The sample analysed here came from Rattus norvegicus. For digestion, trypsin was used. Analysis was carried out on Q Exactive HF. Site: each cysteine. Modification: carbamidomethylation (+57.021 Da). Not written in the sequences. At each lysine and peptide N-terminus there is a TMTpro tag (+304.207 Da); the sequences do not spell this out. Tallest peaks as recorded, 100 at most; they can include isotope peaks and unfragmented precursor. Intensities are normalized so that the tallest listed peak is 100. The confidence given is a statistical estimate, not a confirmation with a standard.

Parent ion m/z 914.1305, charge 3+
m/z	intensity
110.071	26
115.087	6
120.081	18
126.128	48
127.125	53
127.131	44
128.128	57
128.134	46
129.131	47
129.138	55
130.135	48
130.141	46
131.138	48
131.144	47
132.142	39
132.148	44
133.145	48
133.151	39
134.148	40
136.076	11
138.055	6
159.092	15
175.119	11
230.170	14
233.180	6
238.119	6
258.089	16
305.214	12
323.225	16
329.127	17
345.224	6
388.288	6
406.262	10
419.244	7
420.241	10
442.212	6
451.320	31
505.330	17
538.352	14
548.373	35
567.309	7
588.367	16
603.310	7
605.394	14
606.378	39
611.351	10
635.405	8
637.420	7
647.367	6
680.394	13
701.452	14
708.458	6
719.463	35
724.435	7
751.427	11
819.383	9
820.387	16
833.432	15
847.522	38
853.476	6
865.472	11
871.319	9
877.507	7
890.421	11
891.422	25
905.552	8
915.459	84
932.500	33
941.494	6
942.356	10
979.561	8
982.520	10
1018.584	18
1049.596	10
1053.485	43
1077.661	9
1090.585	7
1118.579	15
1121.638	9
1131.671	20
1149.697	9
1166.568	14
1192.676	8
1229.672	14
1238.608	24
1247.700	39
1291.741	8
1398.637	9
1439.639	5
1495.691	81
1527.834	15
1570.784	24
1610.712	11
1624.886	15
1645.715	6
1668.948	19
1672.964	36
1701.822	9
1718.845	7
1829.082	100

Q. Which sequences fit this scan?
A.
#1 TVTLQGNLDPCALYASEEEIGR | very strong

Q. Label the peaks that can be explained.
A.
126.128,reporter ion
127.125,reporter ion
127.131,reporter ion
128.128,reporter ion
128.134,reporter ion
129.131,reporter ion
129.138,reporter ion
130.135,reporter ion
130.141,reporter ion
131.138,reporter ion
131.144,reporter ion
132.142,reporter ion
132.148,reporter ion
133.145,reporter ion
133.151,reporter ion
134.148,reporter ion
136.076,immonium Y
175.119,y1+
305.214,whole tag
329.127,int. PCA
345.224,y3+
406.262,b1+
442.212,int. PCAL
505.330,b2+
588.367,b3-H2O+
603.310,y5+
606.378,b3+
701.452,b4-H2O+
719.463,b4+
819.383,y7+
847.522,b5+
890.421,y8+
1018.584,b7+
1053.485,y9+
1131.671,b8+
1166.568,y10+
1229.672,b9-NH3+

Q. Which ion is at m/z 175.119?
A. m/z 175.119 is assigned as y1+, that is, the last residue (R), charge 1+.

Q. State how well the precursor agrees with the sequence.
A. The m/z calculates to 914.1309, so the error is -0.5 ppm.

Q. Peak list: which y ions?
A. y1, y3, y5, y7, y8, y9 and y10.

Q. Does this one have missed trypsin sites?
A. None.